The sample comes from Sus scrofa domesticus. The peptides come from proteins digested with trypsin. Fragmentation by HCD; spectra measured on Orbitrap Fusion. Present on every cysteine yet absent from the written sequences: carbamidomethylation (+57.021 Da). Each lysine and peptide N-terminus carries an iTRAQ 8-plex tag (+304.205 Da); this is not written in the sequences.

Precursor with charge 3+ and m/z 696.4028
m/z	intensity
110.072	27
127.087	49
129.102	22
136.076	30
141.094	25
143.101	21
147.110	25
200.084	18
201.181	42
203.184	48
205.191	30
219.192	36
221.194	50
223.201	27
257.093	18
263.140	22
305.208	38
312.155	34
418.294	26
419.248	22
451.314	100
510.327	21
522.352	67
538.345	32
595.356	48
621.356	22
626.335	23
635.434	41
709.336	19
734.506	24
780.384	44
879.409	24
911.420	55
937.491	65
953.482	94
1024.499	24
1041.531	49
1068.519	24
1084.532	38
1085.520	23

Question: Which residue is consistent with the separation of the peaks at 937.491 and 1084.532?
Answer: The distance between the peaks is 147.041, which fits the residue mass of methionine (M) with oxidation, 147.035.

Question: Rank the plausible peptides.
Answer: FSSPVDM(ox)LGVVLAK
Confidence in the match: 99%

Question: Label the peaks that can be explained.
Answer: y(1) 451.314, y(2) 522.352, y(3) 635.434, y(4) 734.506, b(3) 626.335, b(6) 937.491, b(7) 1084.532, internal PVD 312.155

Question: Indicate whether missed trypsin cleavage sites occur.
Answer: No site was missed.